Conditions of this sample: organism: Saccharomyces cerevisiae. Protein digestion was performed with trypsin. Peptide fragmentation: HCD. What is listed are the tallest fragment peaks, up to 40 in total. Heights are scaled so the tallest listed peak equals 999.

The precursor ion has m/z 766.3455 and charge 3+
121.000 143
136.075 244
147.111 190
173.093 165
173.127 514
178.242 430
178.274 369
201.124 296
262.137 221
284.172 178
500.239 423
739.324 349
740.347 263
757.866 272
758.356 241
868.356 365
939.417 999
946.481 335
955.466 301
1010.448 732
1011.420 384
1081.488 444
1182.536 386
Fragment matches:
y1 +K: 147.111
y2 +D: 262.137
y6: 739.324
y7 +E: 868.356
y8 +A: 939.417
y9 +A: 1010.448
y10 +A: 1081.488
y11 +T: 1182.536
b2 +SI: 201.124
b5 +NNA: 500.239
a2: 173.127
AT internal: 173.093
Match: SINNAEADSAAATAAAETM(ox)TQDK 90%
Molecular formula: C90H149N27O41S; Precursor error: +0.9 ppm; Intensity explained: 62%; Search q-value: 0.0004; Residues whose order the peaks leave open: S1-I2, N3-A5, E6-A12, T18-Q21